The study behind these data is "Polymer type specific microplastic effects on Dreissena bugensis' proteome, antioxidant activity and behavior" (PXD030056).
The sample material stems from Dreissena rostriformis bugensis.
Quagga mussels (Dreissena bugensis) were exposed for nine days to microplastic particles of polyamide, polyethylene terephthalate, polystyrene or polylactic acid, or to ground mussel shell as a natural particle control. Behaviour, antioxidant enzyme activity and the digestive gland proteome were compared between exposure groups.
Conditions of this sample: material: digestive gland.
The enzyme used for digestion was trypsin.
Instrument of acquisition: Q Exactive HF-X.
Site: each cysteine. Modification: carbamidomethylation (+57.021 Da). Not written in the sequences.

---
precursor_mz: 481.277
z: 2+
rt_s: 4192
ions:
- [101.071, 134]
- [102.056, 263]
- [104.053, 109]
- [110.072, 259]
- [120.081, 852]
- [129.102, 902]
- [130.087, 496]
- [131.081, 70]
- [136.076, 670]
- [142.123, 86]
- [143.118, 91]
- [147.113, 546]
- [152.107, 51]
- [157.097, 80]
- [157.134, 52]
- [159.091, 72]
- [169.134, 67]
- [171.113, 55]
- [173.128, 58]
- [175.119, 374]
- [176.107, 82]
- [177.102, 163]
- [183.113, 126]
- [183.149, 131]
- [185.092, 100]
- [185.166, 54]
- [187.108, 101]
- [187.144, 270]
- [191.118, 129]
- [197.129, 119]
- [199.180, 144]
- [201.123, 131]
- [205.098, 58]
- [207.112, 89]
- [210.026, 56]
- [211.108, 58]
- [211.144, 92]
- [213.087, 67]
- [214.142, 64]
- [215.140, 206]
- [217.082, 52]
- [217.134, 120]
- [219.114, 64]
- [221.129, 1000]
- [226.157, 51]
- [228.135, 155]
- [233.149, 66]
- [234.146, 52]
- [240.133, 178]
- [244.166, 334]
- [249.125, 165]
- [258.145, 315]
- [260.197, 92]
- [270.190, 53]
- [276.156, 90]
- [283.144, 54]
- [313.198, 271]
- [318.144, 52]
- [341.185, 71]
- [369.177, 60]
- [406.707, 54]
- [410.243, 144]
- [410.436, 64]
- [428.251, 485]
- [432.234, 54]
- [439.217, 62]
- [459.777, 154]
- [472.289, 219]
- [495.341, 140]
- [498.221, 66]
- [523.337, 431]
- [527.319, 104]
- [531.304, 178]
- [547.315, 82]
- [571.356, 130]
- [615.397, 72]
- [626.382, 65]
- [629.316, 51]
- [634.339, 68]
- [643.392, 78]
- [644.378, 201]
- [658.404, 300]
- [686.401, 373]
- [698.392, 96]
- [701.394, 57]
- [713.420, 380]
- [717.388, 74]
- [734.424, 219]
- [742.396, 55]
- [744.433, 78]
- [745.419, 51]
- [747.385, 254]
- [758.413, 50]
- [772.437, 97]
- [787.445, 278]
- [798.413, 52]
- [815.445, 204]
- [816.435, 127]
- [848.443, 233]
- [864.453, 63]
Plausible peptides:
  [Carbamyl]-LRPLYEK [leaning, 75%]
Assignments: 129.102 = a1, 136.076 = immonium Y, 147.113 = y1, 130.087 = y1-NH3, 523.337 = b4, 686.401 = b5, 258.145 = y2-H2O, 658.404 = a5, 787.445 = y6-H2O, 313.198 = b2, 102.056 = immonium E, 815.445 = b6, 495.341 = a4, 276.156 = y2, 157.097 = b1, 439.217 = y3, 798.413 = b6-NH3